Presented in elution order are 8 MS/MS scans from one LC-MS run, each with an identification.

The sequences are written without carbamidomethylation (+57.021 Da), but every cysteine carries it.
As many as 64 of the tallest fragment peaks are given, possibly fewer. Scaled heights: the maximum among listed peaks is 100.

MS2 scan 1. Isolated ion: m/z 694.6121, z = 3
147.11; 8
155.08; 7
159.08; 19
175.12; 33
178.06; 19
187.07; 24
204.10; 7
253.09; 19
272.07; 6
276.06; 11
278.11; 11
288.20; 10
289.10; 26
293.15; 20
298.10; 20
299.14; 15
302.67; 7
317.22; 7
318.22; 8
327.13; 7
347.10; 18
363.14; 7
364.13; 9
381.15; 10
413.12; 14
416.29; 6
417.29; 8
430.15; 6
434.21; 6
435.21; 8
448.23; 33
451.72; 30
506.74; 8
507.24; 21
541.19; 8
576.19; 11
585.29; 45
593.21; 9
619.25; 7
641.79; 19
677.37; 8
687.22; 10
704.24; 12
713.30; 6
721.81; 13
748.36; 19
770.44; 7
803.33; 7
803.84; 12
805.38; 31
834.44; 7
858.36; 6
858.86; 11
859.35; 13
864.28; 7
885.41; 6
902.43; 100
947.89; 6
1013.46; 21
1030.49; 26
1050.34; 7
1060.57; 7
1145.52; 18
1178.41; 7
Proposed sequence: ADCQYCHDQPGYHCIR with an M+2 precursor
Confidence in the match: 0.99
Explained intensity: 71%; Neutral mass: 2080.814 Da (M+2 peak)
Annotation: int PG (155.08); a2 (159.08); y1 (175.12); b2 (187.07); int HD (253.09); int DC (276.06); y2 (288.20); int CQ (289.10); y4^2 (293.15); int CH (298.10); b3 (347.10); int HDQ (381.15); int CHD (413.12); y3 (448.23); y7^2 (451.72); y8-NH3^2 (507.24); int CHDQ (541.19); int YCHD (576.19); y4 (585.29); y10^2 (641.79); y11-NH3^2 (713.30); y11^2 (721.81); y5 (748.36); y6 (805.38); y13-H2O^2 (858.36); y13-NH3^2 (858.86); y7 (902.43); y8-NH3 (1013.46); y8 (1030.49); b8 (1050.34); y9 (1145.52); b9 (1178.41)

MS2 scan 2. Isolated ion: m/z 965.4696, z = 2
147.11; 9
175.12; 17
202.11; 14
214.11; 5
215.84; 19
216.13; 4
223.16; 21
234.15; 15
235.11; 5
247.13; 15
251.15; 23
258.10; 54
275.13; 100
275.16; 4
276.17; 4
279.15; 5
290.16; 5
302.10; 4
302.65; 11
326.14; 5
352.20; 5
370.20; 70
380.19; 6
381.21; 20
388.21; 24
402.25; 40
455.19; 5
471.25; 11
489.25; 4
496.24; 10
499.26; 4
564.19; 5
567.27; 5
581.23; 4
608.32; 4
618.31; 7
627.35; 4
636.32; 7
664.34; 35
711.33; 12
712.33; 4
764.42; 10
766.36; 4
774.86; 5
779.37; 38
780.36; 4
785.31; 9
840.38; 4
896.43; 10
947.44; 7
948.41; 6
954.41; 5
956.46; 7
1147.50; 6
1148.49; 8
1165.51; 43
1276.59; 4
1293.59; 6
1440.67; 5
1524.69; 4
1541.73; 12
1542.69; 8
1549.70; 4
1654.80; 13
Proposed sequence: HHITFKPNNEGSADFSK with an M+1 precursor
Confidence in the match: 0.99
Explained intensity: 63%; Neutral mass: 1928.925 Da (M+1 peak)
Annotation: y1 (147.11); y2-H2O (216.13); int HI-CO (223.16); y2 (234.15); int FS (235.11); a2 (247.13); int HI (251.15); b2 (275.13); int FK (276.17); int PNN (326.14); int HIT (352.20); b3-H2O (370.20); y3 (381.21); b3 (388.21); int PNNE (455.19); b4-H2O (471.25); b4 (489.25); y4 (496.24); int HITF (499.26); y5 (567.27); b5-H2O (618.31); b5 (636.32); y7 (711.33); y13-NH3^2 (712.33); b6 (764.42); b14-NH3^2 (766.36); b14^2 (774.86); y8 (840.38); y16^2 (896.43); y9 (954.41); p-NH3^2 (956.46); y11-H2O (1147.50); y11-NH3 (1148.49); y11 (1165.51); y12-NH3 (1276.59); y12 (1293.59); y13 (1440.67); y14-NH3 (1524.69); y14 (1541.73); y15 (1654.80)

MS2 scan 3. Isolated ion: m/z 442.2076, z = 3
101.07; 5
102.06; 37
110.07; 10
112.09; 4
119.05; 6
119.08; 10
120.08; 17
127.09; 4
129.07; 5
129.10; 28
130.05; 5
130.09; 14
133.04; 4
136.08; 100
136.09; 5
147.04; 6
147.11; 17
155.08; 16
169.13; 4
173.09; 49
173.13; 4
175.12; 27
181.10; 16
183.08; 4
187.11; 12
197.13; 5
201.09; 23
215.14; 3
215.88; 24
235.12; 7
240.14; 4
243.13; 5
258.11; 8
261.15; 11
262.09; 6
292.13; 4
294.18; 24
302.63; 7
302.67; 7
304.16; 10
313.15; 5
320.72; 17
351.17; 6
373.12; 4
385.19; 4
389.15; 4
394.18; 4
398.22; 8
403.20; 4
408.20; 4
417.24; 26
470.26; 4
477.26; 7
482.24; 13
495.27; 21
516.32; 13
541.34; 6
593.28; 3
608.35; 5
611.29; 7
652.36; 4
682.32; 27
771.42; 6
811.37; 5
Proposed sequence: YQTCYLPHGGK with an M+1 precursor
Confidence in the match: 0.85
Explained intensity: 32%; Neutral mass: 1323.601 Da (M+1 peak)
Annotation: imm(Q) (101.07); imm(H) (110.07); y1-H2O (129.10); y1-NH3 (130.09); imm(C(cam)) (133.04); imm(Y) (136.08); y1 (147.11); y2-NH3 (187.11); y3 (261.15); b2 (292.13); y4 (398.22); y5 (495.27); y6 (608.35); y7 (771.42)

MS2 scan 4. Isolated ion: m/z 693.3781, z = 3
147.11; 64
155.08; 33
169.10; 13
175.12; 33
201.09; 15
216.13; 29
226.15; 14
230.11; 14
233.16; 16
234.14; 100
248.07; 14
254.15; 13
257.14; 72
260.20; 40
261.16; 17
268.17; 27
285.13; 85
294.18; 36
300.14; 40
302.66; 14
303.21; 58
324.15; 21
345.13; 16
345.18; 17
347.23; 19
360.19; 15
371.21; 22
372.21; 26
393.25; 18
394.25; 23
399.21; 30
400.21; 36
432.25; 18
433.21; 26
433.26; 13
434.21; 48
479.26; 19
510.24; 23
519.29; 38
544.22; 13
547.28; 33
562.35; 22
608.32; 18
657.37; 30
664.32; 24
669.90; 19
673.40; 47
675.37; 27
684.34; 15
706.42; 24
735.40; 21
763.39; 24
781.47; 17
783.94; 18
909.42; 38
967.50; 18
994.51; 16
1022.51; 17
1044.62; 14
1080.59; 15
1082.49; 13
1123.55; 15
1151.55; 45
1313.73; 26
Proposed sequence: HFGPAPGVPGSHTKPYVISK with an M+2 precursor
Confidence in the match: 0.90
Explained intensity: 39%; Neutral mass: 2077.112 Da (M+2 peak)
Annotation: y1 (147.11); y2-H2O (216.13); y2 (234.14); int PGV (254.15); a2 (257.14); b2 (285.13); b3-H2O (324.15); y3 (347.23); int PYV (360.19); b5 (510.24); int PAPGVP (519.29); int PGSHTK (608.32); y12^2 (657.37); b7 (664.32); y6 (706.42); a8 (735.40); b8 (763.39); y15^2 (783.94); b12-H2O (1123.55); y12 (1313.73)

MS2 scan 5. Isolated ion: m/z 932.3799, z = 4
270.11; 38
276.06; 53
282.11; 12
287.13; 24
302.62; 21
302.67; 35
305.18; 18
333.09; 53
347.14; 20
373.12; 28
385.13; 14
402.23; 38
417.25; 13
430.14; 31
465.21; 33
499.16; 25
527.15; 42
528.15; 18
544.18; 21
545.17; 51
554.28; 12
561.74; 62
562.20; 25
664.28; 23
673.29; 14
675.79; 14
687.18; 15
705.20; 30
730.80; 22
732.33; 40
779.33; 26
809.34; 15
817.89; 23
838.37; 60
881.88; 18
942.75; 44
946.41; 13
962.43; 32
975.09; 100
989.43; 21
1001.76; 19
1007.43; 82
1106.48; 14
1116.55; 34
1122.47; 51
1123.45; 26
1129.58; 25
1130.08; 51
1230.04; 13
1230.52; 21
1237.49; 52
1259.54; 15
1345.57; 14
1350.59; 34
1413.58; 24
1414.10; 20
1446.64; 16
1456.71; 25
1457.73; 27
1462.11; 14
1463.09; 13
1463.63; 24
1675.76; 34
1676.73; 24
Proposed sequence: CDGPDCPPPGCYHSFGSASPDIIDCPREDCTGK with an M+2 precursor
Confidence in the match: 0.99
Explained intensity: 62%; Neutral mass: 3725.490 Da (M+2 peak)
Annotation: int DGP (270.11); b2 (276.06); y5-NH3^2 (282.11); y3 (305.18); b3 (333.09); int PDC (373.12); int DGPD (385.13); b4 (430.14); y4 (465.21); b5-H2O (527.15); b5 (545.17); int PDIID (554.28); y9^2 (561.74); int PDCPPP (664.28); y11^2 (675.79); b6-H2O (687.18); b6 (705.20); y12^2 (732.33); y14^2 (838.37); y15^2 (881.88); y25^3 (942.75); y8 (962.43); y26^3 (975.09); y18^2 (989.43); y27^3 (1007.43); y20^2 (1106.48); y9 (1122.47); y10 (1237.49); y11 (1350.59); y25^2 (1413.58); y12-NH3 (1446.64); y26^2 (1462.11); y14 (1675.76)

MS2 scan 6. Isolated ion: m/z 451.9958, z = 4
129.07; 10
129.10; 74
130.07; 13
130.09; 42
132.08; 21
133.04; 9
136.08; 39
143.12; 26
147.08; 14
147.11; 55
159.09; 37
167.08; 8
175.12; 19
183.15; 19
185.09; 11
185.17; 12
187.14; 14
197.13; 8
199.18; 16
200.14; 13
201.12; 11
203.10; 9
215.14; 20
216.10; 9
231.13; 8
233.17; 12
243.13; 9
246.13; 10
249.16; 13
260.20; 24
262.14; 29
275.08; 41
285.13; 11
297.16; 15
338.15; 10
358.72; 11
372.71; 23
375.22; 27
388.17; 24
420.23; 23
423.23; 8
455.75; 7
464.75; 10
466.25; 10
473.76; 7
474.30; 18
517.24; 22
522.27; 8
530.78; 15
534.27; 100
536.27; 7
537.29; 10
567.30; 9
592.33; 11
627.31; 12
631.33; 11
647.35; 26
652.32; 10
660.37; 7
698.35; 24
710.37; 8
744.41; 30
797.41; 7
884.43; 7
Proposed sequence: AKHFFITTNPLNCLK with an M+1 precursor
Confidence in the match: 0.99
Explained intensity: 43%; Neutral mass: 1803.954 Da (M+1 peak)
Annotation: y1-H2O (129.10); y1-NH3 (130.09); imm(C(cam)) (133.04); y1 (147.11); b2 (200.14); y2 (260.20); int LNC (388.17); y3 (420.23); b7^2 (423.23); b8-H2O^2 (464.75); b4-H2O (466.25); b8^2 (473.76); y4-NH3 (517.24); b9-NH3^2 (522.27); b9^2 (530.78); y4 (534.27); b5 (631.33); y5 (647.35); b6 (744.41)

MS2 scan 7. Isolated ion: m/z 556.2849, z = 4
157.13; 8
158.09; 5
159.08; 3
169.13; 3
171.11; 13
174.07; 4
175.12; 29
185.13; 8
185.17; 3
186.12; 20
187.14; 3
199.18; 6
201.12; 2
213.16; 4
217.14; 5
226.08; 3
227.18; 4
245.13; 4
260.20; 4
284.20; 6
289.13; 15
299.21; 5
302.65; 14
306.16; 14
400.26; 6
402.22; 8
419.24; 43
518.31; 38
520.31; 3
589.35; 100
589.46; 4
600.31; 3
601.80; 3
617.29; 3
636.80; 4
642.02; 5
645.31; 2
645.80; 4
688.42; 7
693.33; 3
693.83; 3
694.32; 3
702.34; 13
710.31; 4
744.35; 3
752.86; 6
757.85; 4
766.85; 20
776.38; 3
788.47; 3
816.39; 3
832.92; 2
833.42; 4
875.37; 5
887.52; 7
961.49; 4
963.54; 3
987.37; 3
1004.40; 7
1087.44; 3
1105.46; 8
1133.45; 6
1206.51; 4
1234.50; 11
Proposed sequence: LGKTEECDRLSNEVAVLMR with an M+2 precursor
Confidence in the match: 0.99
Explained intensity: 69%; Neutral mass: 2221.110 Da (M+2 peak)
Annotation: y1-NH3 (158.09); b2 (171.11); y1 (175.12); int VL-CO (185.17); int GK (186.12); int LS (201.12); int VL (213.16); int LM-CO (217.14); int LM (245.13); int AVL (284.20); y2-NH3 (289.13); b3 (299.21); y2 (306.16); b4 (400.26); y3-NH3 (402.22); y3 (419.24); y4 (518.31); y5 (589.35); b10^2 (601.80); b11-NH3^2 (636.80); b11^2 (645.31); y6 (688.42); b12-H2O^2 (693.33); b12-H2O^2 iso1 (693.83); b12^2 (702.34); b13-H2O^2 (757.85); b13^2 (766.85); b14^2 (816.39)

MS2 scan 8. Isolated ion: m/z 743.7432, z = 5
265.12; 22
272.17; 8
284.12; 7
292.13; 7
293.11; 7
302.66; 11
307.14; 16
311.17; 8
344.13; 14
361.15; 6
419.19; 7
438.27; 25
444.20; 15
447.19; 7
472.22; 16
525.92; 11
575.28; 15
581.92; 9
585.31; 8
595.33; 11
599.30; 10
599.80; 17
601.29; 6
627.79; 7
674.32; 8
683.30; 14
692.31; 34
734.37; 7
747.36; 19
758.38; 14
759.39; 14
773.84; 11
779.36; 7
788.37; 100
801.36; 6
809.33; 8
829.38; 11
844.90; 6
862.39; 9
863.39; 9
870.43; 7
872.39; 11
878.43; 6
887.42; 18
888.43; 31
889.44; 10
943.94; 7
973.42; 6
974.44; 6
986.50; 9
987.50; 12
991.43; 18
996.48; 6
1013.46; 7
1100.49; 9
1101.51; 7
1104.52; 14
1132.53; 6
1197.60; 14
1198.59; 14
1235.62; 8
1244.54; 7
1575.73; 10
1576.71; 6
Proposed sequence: TYPEGYKPPDEGPSEYQSIPMDKIEDFGVHCK with an M+1 precursor
Confidence in the match: 0.90
Explained intensity: 48%; Neutral mass: 3713.680 Da (M+1 peak)
Annotation: b2 (265.12); int PEG (284.12); y2 (307.14); int PMD (344.13); int DFGV (419.19); y3 (444.20); int YPEG (447.19); int PMDK (472.22); y13^3 (525.92); int PEGYK (575.28); int PMDKI (585.31); y11^2 (674.32); y6 (747.36); y13-H2O^2 (779.36); y13^2 (788.37); y14^2 (844.90); y7 (862.39); y7 iso1 (863.39); y15^2 (888.43); y16-NH3^2 (943.94); y8-H2O (973.42); y8 (991.43); y9 (1104.52); y13 (1575.73)

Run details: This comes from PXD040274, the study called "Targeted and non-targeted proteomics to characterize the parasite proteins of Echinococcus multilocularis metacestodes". The origin of the sample is Echinococcus multilocularis. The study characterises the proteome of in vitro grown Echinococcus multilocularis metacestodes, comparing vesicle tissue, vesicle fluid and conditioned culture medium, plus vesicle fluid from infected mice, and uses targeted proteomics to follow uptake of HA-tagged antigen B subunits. Sample details: material: metacestode vesicle tissue; method: nanoLC C18, Q Exactive, data-dependent label-free. The sample was digested using trypsin. How were the ions fragmented? By HCD.